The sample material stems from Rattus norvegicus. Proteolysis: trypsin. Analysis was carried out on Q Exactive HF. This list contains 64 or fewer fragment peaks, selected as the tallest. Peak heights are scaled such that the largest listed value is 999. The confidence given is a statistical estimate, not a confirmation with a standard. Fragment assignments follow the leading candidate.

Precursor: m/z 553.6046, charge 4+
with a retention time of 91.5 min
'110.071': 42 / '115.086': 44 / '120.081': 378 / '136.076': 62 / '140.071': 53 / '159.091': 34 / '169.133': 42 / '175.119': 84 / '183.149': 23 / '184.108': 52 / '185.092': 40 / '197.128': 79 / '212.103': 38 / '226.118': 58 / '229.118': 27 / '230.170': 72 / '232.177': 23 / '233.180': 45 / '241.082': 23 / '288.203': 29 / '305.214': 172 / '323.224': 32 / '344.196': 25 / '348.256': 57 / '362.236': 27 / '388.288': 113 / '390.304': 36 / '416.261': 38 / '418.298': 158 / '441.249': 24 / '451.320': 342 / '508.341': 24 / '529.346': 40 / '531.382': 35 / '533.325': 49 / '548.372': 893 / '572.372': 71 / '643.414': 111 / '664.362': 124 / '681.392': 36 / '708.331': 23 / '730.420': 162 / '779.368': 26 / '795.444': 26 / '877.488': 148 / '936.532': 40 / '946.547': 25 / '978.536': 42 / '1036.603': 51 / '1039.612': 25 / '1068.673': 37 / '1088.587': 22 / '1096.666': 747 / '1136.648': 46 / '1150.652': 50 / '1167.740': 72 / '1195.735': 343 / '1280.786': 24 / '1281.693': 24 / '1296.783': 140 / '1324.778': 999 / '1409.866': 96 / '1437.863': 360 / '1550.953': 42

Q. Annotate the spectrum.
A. 451.320 (y1 +K[+304.2071]); 548.372 (y2 +P); 418.298 (b1 +[+304.2071]-L); 664.362 (b3 +MD); 1096.666 (b4 +K[+304.2071]); 1195.735 (b5 +V); 1324.778 (b6 +E); 1437.863 (b7 +L); 1550.953 (b8 +L); 390.304 (a1); 1068.673 (a4); 1167.740 (a5); 1296.783 (a6); 1409.866 (a7); 229.118 (internal VE); 305.214 (tag ion)

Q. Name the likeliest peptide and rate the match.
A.
#1 [+304.2071]-LMDK[+304.2071]VELLLPK[+304.2071] | 99%

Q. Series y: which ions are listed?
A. y1 and y2.

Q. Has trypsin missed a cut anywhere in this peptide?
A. Missed after K4; count 1.

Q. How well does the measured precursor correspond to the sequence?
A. A theoretical m/z of 553.6046 puts the error at 0.0 ppm.